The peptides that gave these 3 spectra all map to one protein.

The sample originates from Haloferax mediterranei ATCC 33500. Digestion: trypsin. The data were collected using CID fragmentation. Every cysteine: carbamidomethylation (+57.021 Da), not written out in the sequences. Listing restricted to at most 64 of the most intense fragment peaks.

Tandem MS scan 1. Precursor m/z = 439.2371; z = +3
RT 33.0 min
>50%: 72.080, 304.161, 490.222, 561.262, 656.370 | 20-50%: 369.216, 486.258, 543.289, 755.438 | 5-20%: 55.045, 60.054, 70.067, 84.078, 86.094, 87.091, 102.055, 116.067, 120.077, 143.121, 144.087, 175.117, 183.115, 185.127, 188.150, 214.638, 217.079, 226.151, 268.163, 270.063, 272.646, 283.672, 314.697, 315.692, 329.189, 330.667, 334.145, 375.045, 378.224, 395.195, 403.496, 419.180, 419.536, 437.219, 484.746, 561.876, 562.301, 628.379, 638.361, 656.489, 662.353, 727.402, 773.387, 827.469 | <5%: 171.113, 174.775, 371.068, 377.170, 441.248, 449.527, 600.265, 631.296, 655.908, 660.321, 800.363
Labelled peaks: imm. V (72.080); imm. L/I (86.094); imm. E (102.055); int(GL) (171.113); y1+ (175.117); y2+ (304.161); y6++ (330.667); b7-H2O++ (369.216); b7++ (378.224); y3+ (419.180); b4+ (486.258); y4+ (490.222); b5+ (543.289); y5+ (561.262); b11-H2O++ (562.301); a6+ (628.379); b6-H2O+ (638.361); b6+ (656.370); y6+ (660.321); b7+ (755.438)
Candidate peptides:
- TRVEGLVAADER - 0.99

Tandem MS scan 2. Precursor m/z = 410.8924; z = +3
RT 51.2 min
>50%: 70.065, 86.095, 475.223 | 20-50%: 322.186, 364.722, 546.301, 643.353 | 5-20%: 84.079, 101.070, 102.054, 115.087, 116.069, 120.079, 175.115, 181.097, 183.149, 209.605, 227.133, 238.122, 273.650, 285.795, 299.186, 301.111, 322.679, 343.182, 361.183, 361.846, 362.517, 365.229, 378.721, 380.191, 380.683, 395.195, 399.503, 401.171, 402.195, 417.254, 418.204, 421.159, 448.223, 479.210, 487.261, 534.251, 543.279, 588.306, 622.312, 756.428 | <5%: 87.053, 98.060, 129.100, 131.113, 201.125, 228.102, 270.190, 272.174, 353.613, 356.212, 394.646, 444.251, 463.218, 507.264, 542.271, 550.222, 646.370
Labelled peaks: imm. P (70.065); imm. L/I (86.095); imm. E (102.054); imm. F (120.079); y1+ (175.115); y3++ (181.097); y4++ (209.605); int(RL) (270.190); b4++ (273.650); int(GGGE) (301.111); b5++ (322.186); y7++ (343.182); y3+ (361.183); b6++ (378.721); y4-NH3+ (401.171); b3+ (417.254); y4+ (418.204); y5+ (475.223); b4+ (546.301); y6+ (588.306); b5+ (643.353); b6+ (756.428)
Candidate peptides:
- FRLEPLGGGER - 0.99

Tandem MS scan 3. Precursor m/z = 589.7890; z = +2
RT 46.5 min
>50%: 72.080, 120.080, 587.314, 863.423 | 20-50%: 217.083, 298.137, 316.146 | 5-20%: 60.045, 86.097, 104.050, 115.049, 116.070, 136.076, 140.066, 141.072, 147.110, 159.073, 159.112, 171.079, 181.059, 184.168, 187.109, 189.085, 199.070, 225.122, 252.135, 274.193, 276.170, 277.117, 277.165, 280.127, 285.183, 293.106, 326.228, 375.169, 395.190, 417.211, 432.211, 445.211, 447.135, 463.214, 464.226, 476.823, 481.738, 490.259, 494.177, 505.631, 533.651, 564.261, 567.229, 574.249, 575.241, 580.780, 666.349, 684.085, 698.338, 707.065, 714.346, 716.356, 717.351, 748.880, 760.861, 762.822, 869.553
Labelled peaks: imm. S (60.045); imm. V (72.080); imm. F (120.080); int(SV-CO) (159.112); int(SV) (187.109); a2+ (189.085); b2-H2O+ (199.070); b2+ (217.083); y2+ (276.170); int(FE) (277.117); b3-H2O+ (298.137); b3+ (316.146); y7++ (432.211); b4-H2O+ (445.211); b4+ (463.214); y4+ (490.259); b5-H2O+ (574.249); parent-H2O++ (580.780); y5+ (587.314); y6-H2O+ (698.338); y6+ (716.356); y7+ (863.423)
Candidate peptides:
- ESVFEPDVTR - 0.99

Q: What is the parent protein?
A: Cyclase/dehydrase (HFX_0187, I3R118).

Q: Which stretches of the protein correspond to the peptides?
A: ESVFEPDVTR (58-67), FRLEPLGGGER (92-102), TRVEGLVAADER (140-151).

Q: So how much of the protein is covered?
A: Coverage by residue: 33 of 177 (19%).